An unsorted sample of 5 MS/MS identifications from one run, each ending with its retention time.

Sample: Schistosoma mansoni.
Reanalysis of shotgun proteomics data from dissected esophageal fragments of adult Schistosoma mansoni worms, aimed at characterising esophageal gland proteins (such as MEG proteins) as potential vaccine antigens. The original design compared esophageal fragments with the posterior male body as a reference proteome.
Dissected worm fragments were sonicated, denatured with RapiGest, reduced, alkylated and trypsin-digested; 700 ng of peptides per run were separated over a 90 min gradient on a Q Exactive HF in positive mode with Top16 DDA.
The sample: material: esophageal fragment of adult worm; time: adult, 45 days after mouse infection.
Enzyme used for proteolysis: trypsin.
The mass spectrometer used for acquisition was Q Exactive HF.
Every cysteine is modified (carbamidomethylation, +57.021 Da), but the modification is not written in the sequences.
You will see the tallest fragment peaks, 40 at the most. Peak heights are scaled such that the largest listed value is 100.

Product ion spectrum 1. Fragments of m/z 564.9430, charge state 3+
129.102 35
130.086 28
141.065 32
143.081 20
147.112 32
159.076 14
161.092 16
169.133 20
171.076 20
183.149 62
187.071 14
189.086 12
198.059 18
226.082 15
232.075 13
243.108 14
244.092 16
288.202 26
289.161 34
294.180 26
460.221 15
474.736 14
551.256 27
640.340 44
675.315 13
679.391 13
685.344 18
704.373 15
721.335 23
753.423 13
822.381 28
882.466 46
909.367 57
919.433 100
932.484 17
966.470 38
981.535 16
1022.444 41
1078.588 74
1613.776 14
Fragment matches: 147.112 (y1 +K), 640.340 (y5), 753.423 (y6 +I), 882.466 (y7 +E), 981.535 (y8 +V), 1078.588 (y9 +P), 187.071 (b2 +AD), 244.092 (b3 +G), 129.102 (y1-H2O), 130.086 (y1-NH3), 226.082 (b3-H2O), 159.076 (a2), 704.373 (int(PVEIHQ))
Rank 1: ADGQNEPVEIHQIDK
Confidence: firm
Retention time: 32.9 min

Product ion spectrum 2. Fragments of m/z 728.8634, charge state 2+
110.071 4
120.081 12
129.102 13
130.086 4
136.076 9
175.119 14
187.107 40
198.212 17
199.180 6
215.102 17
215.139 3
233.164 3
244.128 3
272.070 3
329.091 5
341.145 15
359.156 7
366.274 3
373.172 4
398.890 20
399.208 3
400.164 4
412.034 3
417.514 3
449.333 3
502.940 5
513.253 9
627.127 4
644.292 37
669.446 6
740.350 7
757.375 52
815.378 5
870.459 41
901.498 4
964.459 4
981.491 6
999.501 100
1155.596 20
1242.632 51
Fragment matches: 175.119 (y1 +R), 399.208 (y3 +SH), 513.253 (y4 +N), 644.292 (y5 +M), 757.375 (y6 +L), 870.459 (y7 +L), 999.501 (y8 +E), 1155.596 (y10 +GV), 1242.632 (y11 +S), 215.102 (b2 +DV), 359.156 (b4 +SG), 740.350 (y6-NH3), 981.491 (y8-H2O), 341.145 (b4-H2O), 187.107 (a2), 244.128 (int(VSG)), 373.172 (int(SGVE)), 110.071 (immonium H)
Rank 1: DVSGVELLMNSHR
Confidence: firm
Retention time: 52.8 min

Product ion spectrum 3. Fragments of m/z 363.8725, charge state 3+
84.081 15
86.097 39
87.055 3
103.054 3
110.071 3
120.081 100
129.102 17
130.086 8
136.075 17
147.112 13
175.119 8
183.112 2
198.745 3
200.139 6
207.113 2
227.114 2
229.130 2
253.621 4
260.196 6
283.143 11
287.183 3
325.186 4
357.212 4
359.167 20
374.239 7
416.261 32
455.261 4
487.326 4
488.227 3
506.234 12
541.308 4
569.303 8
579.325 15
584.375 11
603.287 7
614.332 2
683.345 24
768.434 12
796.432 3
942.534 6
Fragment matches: 147.112 (y1 +K), 260.196 (y2 +L), 374.239 (y3 +N), 487.326 (y4 +L), 584.375 (y5 +P), 942.534 (y8 +SRD), 506.234 (b4), 253.621 (b4 2+), 603.287 (b5 +P), 129.102 (y1-H2O), 130.086 (y1-NH3), 357.212 (y3-NH3), 488.227 (b4-H2O), 207.113 (a2), 325.186 (int(PLN)), 359.167 (int(SRD)), 84.081 (immonium K-NH3), 86.097 (immonium L/I), 87.055 (immonium N), 120.081 (immonium F)
Rank 1: FSRDPLNLK
Confidence: firm
Retention time: 37.3 min

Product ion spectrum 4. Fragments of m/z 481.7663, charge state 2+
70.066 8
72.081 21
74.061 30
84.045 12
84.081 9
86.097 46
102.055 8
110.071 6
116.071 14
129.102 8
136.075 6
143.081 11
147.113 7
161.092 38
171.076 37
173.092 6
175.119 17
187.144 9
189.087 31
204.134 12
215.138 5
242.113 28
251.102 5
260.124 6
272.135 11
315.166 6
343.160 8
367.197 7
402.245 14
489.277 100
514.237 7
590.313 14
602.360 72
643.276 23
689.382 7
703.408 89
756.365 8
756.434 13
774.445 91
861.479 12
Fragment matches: 175.119 (y1 +R), 402.245 (y3 +IN), 489.277 (y4 +S), 602.360 (y5 +L), 703.408 (y6 +T), 774.445 (y7 +A), 861.479 (y8 +S), 189.087 (b2 +TS), 260.124 (b3 +A), 272.135 (y2-NH3), 756.434 (y7-H2O), 171.076 (b2-H2O), 242.113 (b3-H2O), 343.160 (b4-H2O), 74.061 (a1), 161.092 (a2), 173.092 (int(AT)), 187.144 (int(TL-CO)), 215.138 (int(TL)), 315.166 (int(SIN)), 86.097 (immonium L/I)
Rank 1: TSATLSINR
Confidence: firm
Apparently also in the isolation window: NRNEELVSQVEK/3 at m/z 482.25, with 147.113 (y1), 514.237 (b4), 590.313 (y5), 643.276 (b5), 689.382 (y6), 756.365 (b6)
Retention time: 30.1 min

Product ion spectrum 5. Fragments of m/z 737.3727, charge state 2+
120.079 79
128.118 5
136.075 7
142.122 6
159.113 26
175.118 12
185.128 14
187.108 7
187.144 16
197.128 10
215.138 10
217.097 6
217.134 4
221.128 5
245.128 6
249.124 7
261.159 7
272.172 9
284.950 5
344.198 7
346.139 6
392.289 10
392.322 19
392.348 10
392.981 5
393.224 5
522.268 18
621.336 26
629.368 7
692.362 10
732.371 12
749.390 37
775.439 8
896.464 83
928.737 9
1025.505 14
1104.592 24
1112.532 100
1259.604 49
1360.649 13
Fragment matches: 175.118 (y1 +R), 393.224 (y3 +AF), 522.268 (y4 +E), 621.336 (y5 +V), 749.390 (y6 +Q), 896.464 (y7 +F), 1025.505 (y8 +E), 1112.532 (y9 +S), 1259.604 (y10 +F), 1360.649 (y11 +T), 215.138 (b2 +LT), 732.371 (y6-NH3), 197.128 (b2-H2O), 344.198 (b3-H2O), 187.144 (a2), 221.128 (int(TF-CO)), 249.124 (int(TF)), 120.079 (immonium F)
Rank 1: LTFSEFQVEAFR
Confidence: firm
Retention time: 68.4 min